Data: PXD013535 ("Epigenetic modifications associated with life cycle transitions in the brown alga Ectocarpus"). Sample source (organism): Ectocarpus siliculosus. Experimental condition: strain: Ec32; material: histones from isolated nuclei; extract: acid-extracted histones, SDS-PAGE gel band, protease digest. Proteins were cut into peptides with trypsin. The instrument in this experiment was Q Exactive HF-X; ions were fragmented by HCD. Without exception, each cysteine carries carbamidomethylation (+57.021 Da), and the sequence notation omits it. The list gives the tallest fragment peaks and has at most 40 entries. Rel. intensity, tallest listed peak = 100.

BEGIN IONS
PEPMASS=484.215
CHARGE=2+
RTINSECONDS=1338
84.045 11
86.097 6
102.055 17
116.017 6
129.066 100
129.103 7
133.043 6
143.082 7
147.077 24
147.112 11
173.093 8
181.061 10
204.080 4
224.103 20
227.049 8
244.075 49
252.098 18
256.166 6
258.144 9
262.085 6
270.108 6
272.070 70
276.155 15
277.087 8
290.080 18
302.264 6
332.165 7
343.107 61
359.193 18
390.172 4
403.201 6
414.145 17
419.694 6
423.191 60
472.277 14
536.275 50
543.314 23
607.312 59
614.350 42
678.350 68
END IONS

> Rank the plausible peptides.
ECAAIM[Oxidation]EK [99%]

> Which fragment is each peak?
y1 (147.112), y2 (276.155), y3 (423.191), y4 (536.275), y5 (607.312), y6 (678.350), y7 2+ (419.694), b2 (290.080), y1-H2O (129.103), y2-H2O (258.144), y3-CH4SO (359.193), y4-CH4SO (472.277), y5-CH4SO (543.314), y6-CH4SO (614.350), b2-H2O (272.070), b3-H2O (343.107), b4-H2O (414.145), a1 (102.055), a2 (262.085), int. AA (143.082), int. AAI (256.166), int. M[Oxidation]E (277.087), int. AIM[Oxidation] (332.165), int. IM[Oxidation]E (390.172), int. AAIM[Oxidation] (403.201), imm(E-H2O) (84.045), imm(L/I) (86.097), imm(C(cam)) (133.043)

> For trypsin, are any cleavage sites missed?
The peptide contains none.

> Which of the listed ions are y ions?
y1, y2, y3, y4, y5, y6 and y7.

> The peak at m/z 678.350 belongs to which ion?
You are looking at y6 at m/z 678.350, which corresponds to the last 6 residues (AAIMEK), charge 1+.